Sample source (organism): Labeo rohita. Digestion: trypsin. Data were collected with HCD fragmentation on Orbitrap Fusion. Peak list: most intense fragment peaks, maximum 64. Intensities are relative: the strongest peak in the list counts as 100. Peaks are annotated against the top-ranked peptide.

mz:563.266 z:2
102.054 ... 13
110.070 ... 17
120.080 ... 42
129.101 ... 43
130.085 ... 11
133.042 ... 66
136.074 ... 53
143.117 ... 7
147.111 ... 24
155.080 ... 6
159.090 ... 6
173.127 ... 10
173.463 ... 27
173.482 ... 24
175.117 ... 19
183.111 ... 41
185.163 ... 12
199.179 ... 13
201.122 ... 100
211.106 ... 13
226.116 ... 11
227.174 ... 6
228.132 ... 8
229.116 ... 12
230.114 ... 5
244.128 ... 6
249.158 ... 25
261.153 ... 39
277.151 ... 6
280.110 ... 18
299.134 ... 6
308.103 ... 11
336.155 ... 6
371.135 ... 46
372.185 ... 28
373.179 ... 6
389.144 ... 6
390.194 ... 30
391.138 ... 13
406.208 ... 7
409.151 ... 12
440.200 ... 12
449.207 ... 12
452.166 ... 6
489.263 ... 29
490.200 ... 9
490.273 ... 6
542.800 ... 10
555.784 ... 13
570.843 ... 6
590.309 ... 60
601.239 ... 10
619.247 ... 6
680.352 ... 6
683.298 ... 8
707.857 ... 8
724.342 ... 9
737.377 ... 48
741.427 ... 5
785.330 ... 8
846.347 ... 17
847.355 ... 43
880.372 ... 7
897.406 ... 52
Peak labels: 147.111 (y1+), 261.153 (y2+), 390.194 (y3+), 489.263 (y4+), 590.309 (y5+), 737.377 (y6+), 897.406 (y7+), 449.207 (y7++), 229.116 (b2+), 389.144 (b3+), 129.101 (y1-H2O+), 130.085 (y1-NH3+), 244.128 (y2-NH3+), 372.185 (y3-H2O+), 880.372 (y7-NH3+), 440.200 (y7-H2O++), 211.106 (b2-H2O+), 371.135 (b3-H2O+), 619.247 (b5-H2O+), 847.355 (b7-H2O+), 102.054 (a1+), 201.122 (a2+), 280.110 (internal C[Carbamidomethyl]F-CO), 308.103 (internal C[Carbamidomethyl]F), 391.138 (internal C[Carbamidomethyl]FT-H2O), 409.151 (internal C[Carbamidomethyl]FT), 120.080 (F immonium), 133.042 (C(cam) immonium)
Peptide call: EVC[Carbamidomethyl]FTVENK [0.99]
Chemical formula: C48H76N12O17S
Monoisotopic mass: 1124.5172 Da
Share of listed intensity explained: 64%
Cleavages seen: 7 of 8
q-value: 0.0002
Observed mass: 1124.517 Da
Residues the ladder does not order: E1-V2